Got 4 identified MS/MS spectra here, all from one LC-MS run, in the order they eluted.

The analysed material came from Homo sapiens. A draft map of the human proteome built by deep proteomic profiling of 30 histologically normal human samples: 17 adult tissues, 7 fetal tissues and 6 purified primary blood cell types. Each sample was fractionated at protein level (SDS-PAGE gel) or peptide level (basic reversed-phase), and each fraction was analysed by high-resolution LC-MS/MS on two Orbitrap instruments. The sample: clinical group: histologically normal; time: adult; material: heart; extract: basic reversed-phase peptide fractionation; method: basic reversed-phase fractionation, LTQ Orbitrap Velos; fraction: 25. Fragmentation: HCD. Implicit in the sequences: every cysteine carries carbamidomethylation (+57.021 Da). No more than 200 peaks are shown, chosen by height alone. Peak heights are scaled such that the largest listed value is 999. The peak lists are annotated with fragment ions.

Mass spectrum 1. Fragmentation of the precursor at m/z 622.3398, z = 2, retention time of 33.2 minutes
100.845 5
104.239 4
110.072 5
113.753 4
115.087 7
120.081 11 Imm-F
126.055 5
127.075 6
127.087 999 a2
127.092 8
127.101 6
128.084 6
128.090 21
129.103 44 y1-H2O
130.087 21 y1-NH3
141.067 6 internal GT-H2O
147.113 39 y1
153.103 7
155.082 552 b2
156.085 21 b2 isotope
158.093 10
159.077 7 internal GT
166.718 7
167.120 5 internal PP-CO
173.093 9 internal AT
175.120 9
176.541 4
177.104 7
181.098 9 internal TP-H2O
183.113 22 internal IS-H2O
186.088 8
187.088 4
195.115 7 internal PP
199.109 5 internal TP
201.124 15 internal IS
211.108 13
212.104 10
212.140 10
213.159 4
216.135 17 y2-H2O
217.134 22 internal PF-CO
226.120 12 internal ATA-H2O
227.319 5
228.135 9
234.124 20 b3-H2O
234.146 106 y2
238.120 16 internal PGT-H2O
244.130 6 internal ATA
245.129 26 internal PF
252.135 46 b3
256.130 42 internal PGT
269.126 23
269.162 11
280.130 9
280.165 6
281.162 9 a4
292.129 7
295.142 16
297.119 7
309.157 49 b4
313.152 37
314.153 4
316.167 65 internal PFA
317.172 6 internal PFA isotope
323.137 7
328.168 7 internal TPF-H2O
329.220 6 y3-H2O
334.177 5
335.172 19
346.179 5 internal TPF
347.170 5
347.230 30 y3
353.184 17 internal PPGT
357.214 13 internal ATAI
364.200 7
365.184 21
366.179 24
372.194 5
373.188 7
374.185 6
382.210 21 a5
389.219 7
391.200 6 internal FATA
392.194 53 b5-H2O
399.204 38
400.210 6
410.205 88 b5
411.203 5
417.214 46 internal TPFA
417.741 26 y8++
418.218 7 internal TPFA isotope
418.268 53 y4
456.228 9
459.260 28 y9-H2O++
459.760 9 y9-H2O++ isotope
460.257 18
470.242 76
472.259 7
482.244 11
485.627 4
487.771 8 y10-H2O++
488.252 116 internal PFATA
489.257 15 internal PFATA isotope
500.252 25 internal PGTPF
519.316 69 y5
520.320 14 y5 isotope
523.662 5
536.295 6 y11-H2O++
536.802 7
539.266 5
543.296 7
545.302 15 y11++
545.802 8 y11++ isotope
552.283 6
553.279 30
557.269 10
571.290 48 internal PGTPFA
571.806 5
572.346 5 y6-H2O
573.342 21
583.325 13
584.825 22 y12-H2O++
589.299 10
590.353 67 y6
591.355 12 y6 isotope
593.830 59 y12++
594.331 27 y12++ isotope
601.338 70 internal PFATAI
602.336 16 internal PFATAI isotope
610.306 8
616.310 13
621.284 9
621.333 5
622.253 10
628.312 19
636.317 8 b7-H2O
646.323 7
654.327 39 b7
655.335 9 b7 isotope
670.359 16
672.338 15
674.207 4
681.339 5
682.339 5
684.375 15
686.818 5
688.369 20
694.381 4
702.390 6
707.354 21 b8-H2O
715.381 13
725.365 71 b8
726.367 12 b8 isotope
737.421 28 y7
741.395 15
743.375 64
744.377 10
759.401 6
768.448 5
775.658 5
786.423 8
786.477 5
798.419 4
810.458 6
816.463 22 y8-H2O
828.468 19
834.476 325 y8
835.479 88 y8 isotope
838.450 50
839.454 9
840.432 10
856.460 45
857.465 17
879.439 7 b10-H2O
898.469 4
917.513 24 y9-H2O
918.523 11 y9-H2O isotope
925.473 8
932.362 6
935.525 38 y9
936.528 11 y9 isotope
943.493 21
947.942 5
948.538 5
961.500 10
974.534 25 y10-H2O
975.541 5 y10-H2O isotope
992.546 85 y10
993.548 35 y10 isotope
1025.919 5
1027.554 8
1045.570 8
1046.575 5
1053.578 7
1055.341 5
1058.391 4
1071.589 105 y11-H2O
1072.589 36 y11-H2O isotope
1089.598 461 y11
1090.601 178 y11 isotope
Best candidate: GPPGTPFATAISK
Probability: 99%
Error: +3.4 ppm; Species: Homo sapiens

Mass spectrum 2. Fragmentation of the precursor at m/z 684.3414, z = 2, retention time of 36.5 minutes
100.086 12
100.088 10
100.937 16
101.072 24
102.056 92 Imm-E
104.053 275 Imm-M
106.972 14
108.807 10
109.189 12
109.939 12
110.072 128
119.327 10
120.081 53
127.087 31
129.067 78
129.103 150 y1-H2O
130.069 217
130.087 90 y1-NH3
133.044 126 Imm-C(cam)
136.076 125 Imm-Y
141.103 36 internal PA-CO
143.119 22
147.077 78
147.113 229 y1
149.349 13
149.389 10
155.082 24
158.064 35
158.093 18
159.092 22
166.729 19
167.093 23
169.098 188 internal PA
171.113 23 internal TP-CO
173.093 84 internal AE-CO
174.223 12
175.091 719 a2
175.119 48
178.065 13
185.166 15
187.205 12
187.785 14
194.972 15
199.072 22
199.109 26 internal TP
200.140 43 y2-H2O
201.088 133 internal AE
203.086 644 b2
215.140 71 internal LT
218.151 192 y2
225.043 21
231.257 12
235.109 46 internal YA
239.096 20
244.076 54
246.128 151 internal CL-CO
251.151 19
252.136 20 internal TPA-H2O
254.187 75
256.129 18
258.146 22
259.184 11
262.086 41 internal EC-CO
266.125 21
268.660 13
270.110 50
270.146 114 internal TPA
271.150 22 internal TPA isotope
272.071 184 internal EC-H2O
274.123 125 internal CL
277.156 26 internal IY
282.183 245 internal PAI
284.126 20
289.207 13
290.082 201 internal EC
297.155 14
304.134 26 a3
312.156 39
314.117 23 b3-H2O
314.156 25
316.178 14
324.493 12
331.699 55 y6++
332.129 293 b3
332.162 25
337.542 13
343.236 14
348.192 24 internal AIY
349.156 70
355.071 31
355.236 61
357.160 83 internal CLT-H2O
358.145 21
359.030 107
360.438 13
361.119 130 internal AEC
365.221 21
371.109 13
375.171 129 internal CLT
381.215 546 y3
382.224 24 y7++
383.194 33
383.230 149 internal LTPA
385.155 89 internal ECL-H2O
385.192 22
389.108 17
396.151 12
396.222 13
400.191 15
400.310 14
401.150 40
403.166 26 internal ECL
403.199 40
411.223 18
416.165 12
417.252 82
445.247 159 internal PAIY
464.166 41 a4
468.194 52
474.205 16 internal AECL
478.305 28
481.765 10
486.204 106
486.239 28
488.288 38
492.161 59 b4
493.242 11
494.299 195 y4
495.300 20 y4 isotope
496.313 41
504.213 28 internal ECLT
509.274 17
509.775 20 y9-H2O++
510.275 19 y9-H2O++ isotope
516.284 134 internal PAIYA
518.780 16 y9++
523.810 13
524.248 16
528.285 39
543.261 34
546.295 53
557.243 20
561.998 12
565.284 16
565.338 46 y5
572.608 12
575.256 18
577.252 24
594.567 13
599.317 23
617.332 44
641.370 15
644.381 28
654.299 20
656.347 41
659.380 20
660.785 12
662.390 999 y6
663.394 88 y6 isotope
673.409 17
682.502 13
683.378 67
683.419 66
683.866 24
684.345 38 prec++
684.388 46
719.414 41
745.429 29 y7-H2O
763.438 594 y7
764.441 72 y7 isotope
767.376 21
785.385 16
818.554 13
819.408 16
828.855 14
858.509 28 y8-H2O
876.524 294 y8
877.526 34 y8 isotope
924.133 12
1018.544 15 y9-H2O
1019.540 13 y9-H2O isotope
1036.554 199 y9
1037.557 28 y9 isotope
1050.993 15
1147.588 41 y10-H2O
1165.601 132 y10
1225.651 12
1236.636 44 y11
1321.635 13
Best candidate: MAECLTPAIYAK
Probability: 99%
Error: +4.2 ppm; Species: Homo sapiens

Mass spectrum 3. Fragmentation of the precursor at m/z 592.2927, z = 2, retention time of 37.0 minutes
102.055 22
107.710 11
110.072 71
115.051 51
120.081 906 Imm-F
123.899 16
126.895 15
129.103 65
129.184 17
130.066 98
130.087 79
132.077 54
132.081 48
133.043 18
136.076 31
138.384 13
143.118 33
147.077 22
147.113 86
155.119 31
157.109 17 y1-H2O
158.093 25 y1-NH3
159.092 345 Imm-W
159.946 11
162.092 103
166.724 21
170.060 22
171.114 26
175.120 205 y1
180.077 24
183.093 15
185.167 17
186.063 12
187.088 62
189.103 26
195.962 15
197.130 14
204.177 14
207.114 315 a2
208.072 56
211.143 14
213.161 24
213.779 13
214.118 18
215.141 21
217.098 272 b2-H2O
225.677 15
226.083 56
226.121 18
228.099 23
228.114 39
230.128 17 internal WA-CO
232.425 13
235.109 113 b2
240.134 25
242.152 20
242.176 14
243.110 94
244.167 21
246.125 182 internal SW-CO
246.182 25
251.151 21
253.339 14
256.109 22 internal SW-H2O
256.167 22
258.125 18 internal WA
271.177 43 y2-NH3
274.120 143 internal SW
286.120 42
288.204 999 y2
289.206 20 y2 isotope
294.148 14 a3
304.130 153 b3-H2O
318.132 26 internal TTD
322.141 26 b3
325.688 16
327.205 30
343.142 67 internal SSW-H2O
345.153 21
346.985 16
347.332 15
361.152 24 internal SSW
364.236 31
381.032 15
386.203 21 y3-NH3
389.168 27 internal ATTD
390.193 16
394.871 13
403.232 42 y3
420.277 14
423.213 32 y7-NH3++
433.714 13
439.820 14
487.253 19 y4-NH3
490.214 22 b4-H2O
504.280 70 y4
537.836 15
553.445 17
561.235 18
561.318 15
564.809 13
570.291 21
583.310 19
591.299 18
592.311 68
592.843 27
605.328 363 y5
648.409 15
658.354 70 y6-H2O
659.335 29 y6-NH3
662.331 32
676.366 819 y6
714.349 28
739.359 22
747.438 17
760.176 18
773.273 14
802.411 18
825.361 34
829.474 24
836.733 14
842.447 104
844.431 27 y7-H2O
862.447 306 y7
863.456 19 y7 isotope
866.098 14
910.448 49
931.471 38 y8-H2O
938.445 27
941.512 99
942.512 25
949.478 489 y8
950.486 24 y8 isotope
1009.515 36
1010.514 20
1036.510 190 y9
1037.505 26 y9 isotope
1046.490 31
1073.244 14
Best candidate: FSSWATTDIR
Probability: 99%
Error: +3.3 ppm; Species: Homo sapiens

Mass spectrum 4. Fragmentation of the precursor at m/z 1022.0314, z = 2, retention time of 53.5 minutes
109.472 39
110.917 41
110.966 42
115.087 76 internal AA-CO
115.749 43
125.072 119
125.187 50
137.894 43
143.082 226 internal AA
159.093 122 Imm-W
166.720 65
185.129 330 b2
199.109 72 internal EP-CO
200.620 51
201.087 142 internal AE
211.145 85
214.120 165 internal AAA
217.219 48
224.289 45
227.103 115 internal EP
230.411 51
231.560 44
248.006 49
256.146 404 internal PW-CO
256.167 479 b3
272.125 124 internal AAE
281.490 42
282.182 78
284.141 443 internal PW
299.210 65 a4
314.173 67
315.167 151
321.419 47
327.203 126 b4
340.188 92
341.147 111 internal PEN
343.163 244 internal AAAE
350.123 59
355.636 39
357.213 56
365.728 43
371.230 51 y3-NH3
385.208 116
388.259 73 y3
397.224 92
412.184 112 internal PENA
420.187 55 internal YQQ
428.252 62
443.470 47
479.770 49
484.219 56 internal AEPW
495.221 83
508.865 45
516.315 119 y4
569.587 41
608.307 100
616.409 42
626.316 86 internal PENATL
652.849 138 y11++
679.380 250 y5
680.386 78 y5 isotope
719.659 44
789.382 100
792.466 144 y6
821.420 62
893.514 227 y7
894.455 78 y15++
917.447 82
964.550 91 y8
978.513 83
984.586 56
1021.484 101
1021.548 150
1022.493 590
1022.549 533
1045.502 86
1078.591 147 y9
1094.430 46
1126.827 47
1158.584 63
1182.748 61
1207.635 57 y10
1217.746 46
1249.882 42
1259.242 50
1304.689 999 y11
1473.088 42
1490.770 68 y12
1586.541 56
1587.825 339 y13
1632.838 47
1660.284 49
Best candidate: IAAAEPWPENATLYQQLK
Probability: 99%
Error: +0.5 ppm; Species: Homo sapiens